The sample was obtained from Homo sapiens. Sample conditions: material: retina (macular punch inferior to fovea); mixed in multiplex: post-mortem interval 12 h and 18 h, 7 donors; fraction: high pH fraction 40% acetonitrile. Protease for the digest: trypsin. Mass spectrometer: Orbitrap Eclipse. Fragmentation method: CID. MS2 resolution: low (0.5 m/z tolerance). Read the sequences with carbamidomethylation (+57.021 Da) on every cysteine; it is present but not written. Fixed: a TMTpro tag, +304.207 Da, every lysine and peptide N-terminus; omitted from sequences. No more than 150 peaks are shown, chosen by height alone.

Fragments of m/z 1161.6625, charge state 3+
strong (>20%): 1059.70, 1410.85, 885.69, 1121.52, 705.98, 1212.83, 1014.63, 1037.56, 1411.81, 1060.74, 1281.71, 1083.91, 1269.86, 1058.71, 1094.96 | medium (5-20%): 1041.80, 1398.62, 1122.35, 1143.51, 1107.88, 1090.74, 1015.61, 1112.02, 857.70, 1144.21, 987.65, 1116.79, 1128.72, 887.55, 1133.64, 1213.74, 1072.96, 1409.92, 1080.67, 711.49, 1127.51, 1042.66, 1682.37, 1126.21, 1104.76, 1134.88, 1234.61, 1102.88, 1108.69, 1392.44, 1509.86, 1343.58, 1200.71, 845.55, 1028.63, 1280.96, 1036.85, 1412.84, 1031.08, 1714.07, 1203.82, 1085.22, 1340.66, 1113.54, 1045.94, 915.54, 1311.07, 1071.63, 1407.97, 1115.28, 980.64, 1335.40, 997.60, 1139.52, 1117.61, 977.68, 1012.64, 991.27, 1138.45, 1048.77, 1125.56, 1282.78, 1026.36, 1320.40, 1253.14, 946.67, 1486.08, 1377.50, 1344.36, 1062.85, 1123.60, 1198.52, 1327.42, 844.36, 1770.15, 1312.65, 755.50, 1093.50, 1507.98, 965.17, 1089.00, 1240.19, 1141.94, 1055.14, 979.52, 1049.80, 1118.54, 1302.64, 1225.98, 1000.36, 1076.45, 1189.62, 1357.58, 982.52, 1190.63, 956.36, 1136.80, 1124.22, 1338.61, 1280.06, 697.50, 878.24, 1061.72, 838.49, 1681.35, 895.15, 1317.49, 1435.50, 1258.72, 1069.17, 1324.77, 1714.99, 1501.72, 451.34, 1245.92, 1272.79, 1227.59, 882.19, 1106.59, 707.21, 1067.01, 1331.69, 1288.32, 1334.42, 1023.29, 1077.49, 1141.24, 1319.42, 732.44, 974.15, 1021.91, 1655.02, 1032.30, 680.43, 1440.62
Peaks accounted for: 451.34 y1 +K | 680.43 y3 +TQ | 980.64 y6 +GDQ | 1037.56 y7 +G | 1200.71 y8 +Y | 1410.85 y10 +PL | 705.98 y10^2+ | 1509.86 y11 +V | 1714.07 y13 +GF | 857.70 y13^2+ | 1107.88 y18^2+ | 1212.83 y20^2+ +PI | 732.44 b4 | 845.55 b5 +I | 946.67 b6 +T | 1059.70 b7 +I | 1269.86 b9 +PI | 1770.15 b14 | 885.69 b14^2+ | 987.65 b16^2+ +GF | 1280.96 b22^2+ | 1060.74 b7 isotope | 1411.81 y10 isotope | 1714.99 y13 isotope
Candidates:
- SLLNITIPISLSNVGFVPLYGGDQTQK	fairly confident
Formula: C147[13C]14H262N34[15N]4O46; Calculated mass: 3481.9682 Da; Precursor error: -0.7 ppm; Bond coverage: 14 of 26; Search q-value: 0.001; Specificity: one end was not made by the enzyme